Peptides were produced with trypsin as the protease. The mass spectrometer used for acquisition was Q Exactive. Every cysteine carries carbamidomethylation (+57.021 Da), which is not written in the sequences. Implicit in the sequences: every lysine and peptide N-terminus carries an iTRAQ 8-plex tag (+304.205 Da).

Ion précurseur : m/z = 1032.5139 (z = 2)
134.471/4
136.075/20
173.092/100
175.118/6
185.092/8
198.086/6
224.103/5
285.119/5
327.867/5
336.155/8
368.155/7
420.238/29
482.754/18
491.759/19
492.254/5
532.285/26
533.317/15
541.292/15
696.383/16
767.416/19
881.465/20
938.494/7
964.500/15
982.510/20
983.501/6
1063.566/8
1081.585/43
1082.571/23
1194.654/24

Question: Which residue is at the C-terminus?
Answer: Glycine, written G.

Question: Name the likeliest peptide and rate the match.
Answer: DLYANTVLSGGTTMYPG (99%)

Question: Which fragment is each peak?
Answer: 136.075 [immonium Y] | 173.092 [y2] | 336.155 [y3] | 420.238 [b1] | 533.317 [b2] | 696.383 [b3] | 767.416 [b4] | 881.465 [b5] | 964.500 [b6-H2O] | 982.510 [b6] | 1063.566 [b7-H2O] | 1081.585 [b7] | 1194.654 [b8]

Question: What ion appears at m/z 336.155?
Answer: Identity of m/z 336.155: y3 - the last 3 residues (YPG), charge 1+.

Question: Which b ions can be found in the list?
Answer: b1, b2, b3, b4, b5, b6, b7 and b8.

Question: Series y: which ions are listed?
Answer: y2 and y3.